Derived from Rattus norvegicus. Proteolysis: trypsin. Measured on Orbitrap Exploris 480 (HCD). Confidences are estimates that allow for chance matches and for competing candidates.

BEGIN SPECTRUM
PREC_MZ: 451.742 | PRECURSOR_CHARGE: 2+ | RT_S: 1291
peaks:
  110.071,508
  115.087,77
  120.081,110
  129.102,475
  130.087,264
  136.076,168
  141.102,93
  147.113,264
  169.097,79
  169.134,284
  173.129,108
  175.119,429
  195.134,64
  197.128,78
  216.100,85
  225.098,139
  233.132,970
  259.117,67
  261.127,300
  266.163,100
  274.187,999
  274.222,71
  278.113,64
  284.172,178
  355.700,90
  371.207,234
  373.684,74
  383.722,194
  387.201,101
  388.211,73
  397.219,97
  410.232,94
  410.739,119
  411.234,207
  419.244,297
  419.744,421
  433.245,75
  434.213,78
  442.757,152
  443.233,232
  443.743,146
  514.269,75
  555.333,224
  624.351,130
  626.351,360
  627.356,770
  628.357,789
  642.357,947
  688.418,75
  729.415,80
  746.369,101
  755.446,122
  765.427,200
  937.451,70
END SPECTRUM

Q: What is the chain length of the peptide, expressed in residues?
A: Residues: 8.

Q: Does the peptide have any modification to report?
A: Yep: oxidation on M1.

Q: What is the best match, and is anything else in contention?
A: {"M[Oxidation]LSALSHK": "99%"}

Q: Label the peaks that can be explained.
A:
ion	m/z
immonium H	110.071
y1-H2O	129.102
y1-NH3	130.087
y1	147.113
b2-CH4SO	197.128
a2	233.132
b2	261.127
y2-H2O	266.163
y2	284.172
y3	371.207
prec-CH4SO++	419.744
prec-NH3++	443.233
b5-H2O	514.269
y5	555.333
y6-H2O	624.351
y6	642.357
y7	755.446